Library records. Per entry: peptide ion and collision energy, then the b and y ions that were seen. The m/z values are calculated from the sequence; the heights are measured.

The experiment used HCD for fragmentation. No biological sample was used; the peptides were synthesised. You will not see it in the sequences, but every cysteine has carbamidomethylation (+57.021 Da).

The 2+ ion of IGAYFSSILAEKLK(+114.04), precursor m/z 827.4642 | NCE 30
- 171.11/21 "b2"
- 242.15/53 "b3"
- 261.16/42 "y1"
- 374.24/34 "y2"
- 405.21/15 "b4"
- 502.33/44 "y3"
- 552.28/14 "b5"
- 631.38/41 "y4"
- 639.31/4 "b6"
- 702.41/82 "y5"
- 706.89/4 "y11 2+"
- 726.35/8 "b7"
- 770.92/5 "y13 2+"
- 815.50/100 "y6"
- 839.43/10 "b8"
- 928.58/36 "y7"
- 952.51/4 "b9"
- 1015.61/46 "y8"
- 1023.55/5 "b10"
- 1102.65/83 "y9"
- 1152.59/4 "b11"
- 1249.72/60 "y10"
- 1393.77/8 "b13"
- 1412.78/10 "y11"

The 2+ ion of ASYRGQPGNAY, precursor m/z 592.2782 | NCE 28
- 159.08/2 "b2"
- 182.08/22 "y1"
- 253.12/20 "y2"
- 332.16/1 "b6 2+"
- 367.16/2 "y3"
- 380.69/2 "b7 2+"
- 409.20/7 "b8 2+"
- 466.22/37 "b9 2+"
- 478.24/5 "b4"
- 501.74/74 "b10 2+"
- 521.24/39 "y5"
- 535.26/3 "b5"
- 663.32/100 "b6"
- 760.37/2 "b7"
- 817.40/17 "b8"
- 862.42/2 "y8"
- 931.44/34 "b9"
- 1002.48/18 "b10"
- 1025.48/2 "y9"

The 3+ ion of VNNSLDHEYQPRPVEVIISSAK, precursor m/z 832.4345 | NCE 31
- 147.11/72 "y1"
- 214.12/72 "b2"
- 218.15/34 "y2"
- 305.18/50 "y3"
- 328.16/31 "b3"
- 392.21/72 "y4"
- 415.19/31 "b4"
- 521.81/16 "y10 2+"
- 780.36/16 "b7"
- 858.47/38 "y15 2+"
- 889.93/66 "b15 2+"
- 909.41/25 "b8"
- 927.00/100 "y16 2+"
- 939.46/44 "b16 2+"
- 984.51/66 "y17 2+"
- 996.00/59 "b17 2+"
- 1041.05/28 "y18 2+"
- 1042.61/28 "y10"
- 1084.57/44 "y19 2+"
- 1141.59/28 "y20 2+"
- 1200.53/25 "b10"

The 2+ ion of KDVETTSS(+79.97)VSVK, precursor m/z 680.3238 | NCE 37
- 147.11/100 "y1"
- 244.13/67 "b2"
- 246.18/50 "y2"
- 333.21/65 "y3"
- 343.20/25 "b3"
- 432.28/29 "y4"
- 472.24/19 "b4"
- 573.29/15 "b5"
- 599.28/13 "y5"
- 674.34/15 "b6"
- 888.41/13 "y8"

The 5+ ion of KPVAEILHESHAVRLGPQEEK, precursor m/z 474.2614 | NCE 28
- 147.11/15 "y1"
- 226.15/7 "b2"
- 276.16/22 "y2"
- 325.22/3 "b3"
- 376.21/1 "y10 3+"
- 396.26/8 "b4"
- 414.56/6 "b11 3+"
- 421.90/4 "y11 3+"
- 444.77/3 "b8 2+"
- 450.91/11 "y12 3+"
- 471.26/47 "b13 3+"
- 478.76/4 "y8 2+"
- 493.92/4 "y13 3+"
- 509.29/6 "b9 2+"
- 525.30/28 "b5"
- 528.30/12 "y9 2+"
- 539.61/100 "y14 3+"
- 552.81/3 "b10 2+"
- 563.81/35 "y10 2+"
- 577.30/40 "y15 3+"
- 580.00/4 "b16 3+"
- 615.00/18 "y16 3+"
- 630.31/4 "y5"
- 632.34/8 "y11 2+"
- 638.39/24 "b6"
- 655.03/12 "b18 3+"
- 658.01/12 "y17 3+"
- 675.86/18 "y12 2+"
- 681.69/85 "y18 3+"
- 687.33/4 "y6"
- 698.05/6 "b19 3+"
- 714.71/26 "y19 3+"
- 740.38/26 "y13 2+"
- 751.47/3 "b7"
- 800.41/4 "y7"
- 808.91/15 "y14 2+"
- 865.45/8 "y15 2+"
- 921.99/3 "y16 2+"
- 986.52/1 "y17 2+"

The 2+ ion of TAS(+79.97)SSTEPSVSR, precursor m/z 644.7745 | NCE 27
- 173.09/20 "b2"
- 175.12/2 "y1"
- 262.15/11 "y2"
- 340.09/6 "b3"
- 361.22/2 "y3"
- 448.25/4 "y4"
- 514.15/2 "b5"
- 545.30/100 "y5"
- 558.73/2 "y10 2+"
- 594.25/1 "y11 2+"
- 674.35/24 "y6"
- 744.24/4 "b7"
- 775.39/38 "y7"
- 862.43/28 "y8"
- 949.46/17 "y9"
- 1116.46/19 "y10"

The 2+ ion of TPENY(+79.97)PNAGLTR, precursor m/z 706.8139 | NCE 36
- 175.12/11 "y1"
- 199.11/21 "b2"
- 276.17/6 "y2"
- 328.15/7 "b3"
- 364.71/4 "y7 2+"
- 389.25/3 "y3"
- 442.19/7 "b4"
- 446.27/13 "y4"
- 517.31/10 "y5"
- 631.35/7 "y6"
- 656.29/25 "y11 2+"
- 685.22/6 "b5"
- 728.40/100 "y7"
- 971.43/16 "y8"
- 1085.48/28 "y9"
- 1214.52/4 "y10"
- 1311.57/1 "y11"

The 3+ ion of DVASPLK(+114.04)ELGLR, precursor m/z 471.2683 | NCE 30
- 175.12/4 "y1"
- 215.10/21 "b2"
- 286.14/5 "b3"
- 288.20/3 "y2"
- 294.18/2 "y5 2+"
- 345.22/17 "y3"
- 373.17/2 "b4"
- 415.25/5 "y6 2+"
- 458.31/11 "y4"
- 471.79/5 "y7 2+"
- 520.32/100 "y8 2+"
- 563.83/14 "y9 2+"
- 587.35/18 "y5"
- 599.35/6 "y10 2+"
- 829.49/16 "y6"
- 942.57/7 "y7"
- 1039.63/7 "y8"

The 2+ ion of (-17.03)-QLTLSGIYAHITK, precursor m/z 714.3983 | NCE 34
- 147.11/15 "y1"
- 225.12/10 "b2"
- 248.16/35 "y2"
- 326.17/100 "b3"
- 361.24/21 "y3"
- 366.71/3 "y6 2+"
- 423.25/5 "y7 2+"
- 439.26/39 "b4"
- 451.76/5 "y8 2+"
- 495.27/14 "y9 2+"
- 498.30/42 "y4"
- 526.29/21 "b5"
- 551.82/5 "y10 2+"
- 569.34/27 "y5"
- 583.31/9 "b6"
- 602.34/3 "y11 2+"
- 696.39/7 "b7"
- 732.40/49 "y6"
- 845.49/11 "y7"
- 859.46/2 "b8"
- 902.51/52 "y8"
- 930.49/1 "b9"
- 989.54/72 "y9"
- 1067.55/4 "b10"
- 1102.63/8 "y10"
- 1180.64/2 "b11"
- 1203.67/1 "y11"

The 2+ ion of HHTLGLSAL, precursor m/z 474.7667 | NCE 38
- 132.10/67 "y1"
- 203.14/33 "y2"
- 245.13/2 "b4 2+"
- 273.64/10 "b5 2+"
- 275.13/100 "b2"
- 330.18/2 "b6 2+"
- 373.70/6 "b7 2+"
- 376.17/21 "b3"
- 409.22/12 "b8 2+"
- 489.26/13 "b4"
- 546.28/65 "b5"
- 659.36/19 "b6"
- 746.39/7 "b7"
- 817.43/2 "b8"

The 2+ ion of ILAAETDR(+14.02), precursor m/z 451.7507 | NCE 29
- 189.13/9 "y1"
- 227.18/23 "b2"
- 298.21/5 "b3"
- 304.16/1 "y2"
- 405.21/6 "y3"
- 534.25/11 "y4"
- 605.29/25 "y5"
- 676.33/100 "y6"
- 789.41/17 "y7"

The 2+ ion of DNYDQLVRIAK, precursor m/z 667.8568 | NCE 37
- 147.11/20 "y1"
- 218.15/16 "y2"
- 230.08/100 "b2"
- 331.23/8 "y3"
- 393.14/11 "b3"
- 414.28/4 "y7 2+"
- 471.79/4 "y8 2+"
- 487.34/37 "y4"
- 502.74/2 "b8 2+"
- 508.17/10 "b4"
- 553.32/6 "y9 2+"
- 586.40/48 "y5"
- 610.34/2 "y10 2+"
- 636.23/4 "b5"
- 699.49/55 "y6"
- 749.31/4 "b6"
- 827.55/67 "y7"
- 942.57/78 "y8"
- 1004.48/14 "b8"
- 1105.64/28 "y9"
- 1117.56/4 "b9"
- 1188.60/4 "b10"